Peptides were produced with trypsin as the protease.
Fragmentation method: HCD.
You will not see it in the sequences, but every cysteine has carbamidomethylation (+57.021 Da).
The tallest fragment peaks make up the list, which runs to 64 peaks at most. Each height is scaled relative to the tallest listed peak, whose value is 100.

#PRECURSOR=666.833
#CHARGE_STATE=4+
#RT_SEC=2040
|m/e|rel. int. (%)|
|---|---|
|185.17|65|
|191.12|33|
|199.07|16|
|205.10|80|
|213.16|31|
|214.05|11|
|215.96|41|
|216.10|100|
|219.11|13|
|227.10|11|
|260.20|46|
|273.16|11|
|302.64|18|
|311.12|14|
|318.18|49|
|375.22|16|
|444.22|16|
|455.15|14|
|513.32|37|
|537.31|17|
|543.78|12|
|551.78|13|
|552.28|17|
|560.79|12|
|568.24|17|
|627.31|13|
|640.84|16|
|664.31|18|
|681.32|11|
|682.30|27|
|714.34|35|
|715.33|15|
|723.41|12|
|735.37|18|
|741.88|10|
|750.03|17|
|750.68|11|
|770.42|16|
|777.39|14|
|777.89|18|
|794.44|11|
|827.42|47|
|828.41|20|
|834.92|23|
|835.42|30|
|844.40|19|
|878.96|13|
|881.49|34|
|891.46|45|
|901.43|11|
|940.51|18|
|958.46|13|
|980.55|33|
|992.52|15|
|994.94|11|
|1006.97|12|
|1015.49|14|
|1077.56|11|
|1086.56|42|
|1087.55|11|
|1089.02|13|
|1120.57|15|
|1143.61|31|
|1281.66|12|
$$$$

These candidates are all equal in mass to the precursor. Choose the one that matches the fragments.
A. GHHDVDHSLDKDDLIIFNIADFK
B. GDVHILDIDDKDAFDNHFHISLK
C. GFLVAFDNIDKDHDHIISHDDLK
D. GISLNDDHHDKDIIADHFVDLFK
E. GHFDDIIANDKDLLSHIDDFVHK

C - GFLVAFDNIDKDHDHIISHDDLK.

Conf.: near certain
Explained peaks: 205.10: b2, 260.20: y2, 318.18: b3, 375.22: y3, 455.15: SHDD internal, 627.31: y5, 714.34: y6, 750.03: y19^3, 777.89: y13-18^2, 827.42: y7, 844.40: y14^2, 940.51: y8, 1006.97: y17-17^2, 1015.49: y17^2, 1077.56: y9, 1089.02: y18^2